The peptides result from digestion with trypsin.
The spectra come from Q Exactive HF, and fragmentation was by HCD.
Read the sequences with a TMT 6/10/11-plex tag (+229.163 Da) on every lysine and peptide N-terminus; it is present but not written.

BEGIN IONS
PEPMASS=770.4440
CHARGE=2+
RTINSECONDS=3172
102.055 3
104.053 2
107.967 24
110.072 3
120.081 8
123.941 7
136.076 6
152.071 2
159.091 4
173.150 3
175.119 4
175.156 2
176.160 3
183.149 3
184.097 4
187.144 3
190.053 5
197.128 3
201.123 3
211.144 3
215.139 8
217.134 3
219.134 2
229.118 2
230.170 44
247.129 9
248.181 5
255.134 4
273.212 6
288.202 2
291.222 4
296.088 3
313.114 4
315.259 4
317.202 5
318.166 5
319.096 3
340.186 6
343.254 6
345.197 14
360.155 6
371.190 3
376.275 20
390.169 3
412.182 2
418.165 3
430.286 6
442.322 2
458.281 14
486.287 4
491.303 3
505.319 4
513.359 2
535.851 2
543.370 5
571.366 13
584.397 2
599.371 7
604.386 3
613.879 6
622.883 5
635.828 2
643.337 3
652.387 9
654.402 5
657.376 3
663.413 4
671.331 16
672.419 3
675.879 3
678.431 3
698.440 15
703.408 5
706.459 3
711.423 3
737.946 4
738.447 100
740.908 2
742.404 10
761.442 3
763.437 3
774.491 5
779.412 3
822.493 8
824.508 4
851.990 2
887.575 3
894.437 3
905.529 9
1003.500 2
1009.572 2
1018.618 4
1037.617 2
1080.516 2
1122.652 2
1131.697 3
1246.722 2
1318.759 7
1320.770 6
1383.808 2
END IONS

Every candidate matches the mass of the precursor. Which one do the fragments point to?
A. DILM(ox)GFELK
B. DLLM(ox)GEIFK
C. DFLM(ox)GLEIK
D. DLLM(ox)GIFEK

The answer is D.

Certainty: firm
Interpreted peaks:
376.275 → y1
505.319 → y2
652.387 → y3
822.493 → y5
345.197 → b1
458.281 → b2
571.366 → b3
905.529 → y6-64
1018.618 → y7-64
1131.697 → y8-64
654.402 → b4-64
711.423 → b5-64
824.508 → b6-64
317.202 → a1
430.286 → a2
543.370 → a3
738.447 → precursor-64(2+)
761.442 → precursor-18(2+)
102.055 → immonium E
104.053 → immonium M
120.081 → immonium F
230.170 → intact tag